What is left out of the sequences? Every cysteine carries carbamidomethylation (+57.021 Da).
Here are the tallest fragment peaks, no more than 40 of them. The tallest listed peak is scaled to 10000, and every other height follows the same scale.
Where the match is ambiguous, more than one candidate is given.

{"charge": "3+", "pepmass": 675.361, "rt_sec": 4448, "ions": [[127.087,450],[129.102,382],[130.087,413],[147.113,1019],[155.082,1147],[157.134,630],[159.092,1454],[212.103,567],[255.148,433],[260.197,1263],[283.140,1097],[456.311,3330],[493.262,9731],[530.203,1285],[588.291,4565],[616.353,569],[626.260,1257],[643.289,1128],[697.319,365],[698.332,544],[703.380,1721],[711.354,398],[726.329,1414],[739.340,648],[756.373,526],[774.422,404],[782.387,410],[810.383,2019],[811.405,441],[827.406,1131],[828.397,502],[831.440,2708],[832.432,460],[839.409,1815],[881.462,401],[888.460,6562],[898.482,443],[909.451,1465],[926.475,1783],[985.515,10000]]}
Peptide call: GGWDNLLAVIPGGASCPVIK
Match confidence: 99%
Explained intensity: 81% | Cleavages seen: 14 of 19 | Protein: NADH-quinone oxidoreductase subunit F (nuoF, Q57DU6)
What each peak is: 127.087 PG-CO internal, 129.102 y1-H2O, 130.087 y1-NH3, 147.113 y1, 155.082 PG internal, 159.092 Imm-W, 212.103 PGG internal, 260.197 y2, 283.140 PGGA internal, 456.311 y4, 493.262 y10^2, 530.203 b5, 616.353 y5, 626.260 b6-NH3, 643.289 b6, 703.380 y6, 739.340 b7-NH3, 756.373 b7, 774.422 y7, 810.383 b8-NH3, 827.406 b8, 831.440 y8, 888.460 y9, 898.482 a9, 909.451 b9-NH3, 926.475 b9, 985.515 y10

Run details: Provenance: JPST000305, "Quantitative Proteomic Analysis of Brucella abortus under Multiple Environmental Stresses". The sample material stems from Brucella abortus. Recorded for this sample: strain: 104-M; material: cells. Protease used: trypsin. The peptides were measured on Q Exactive.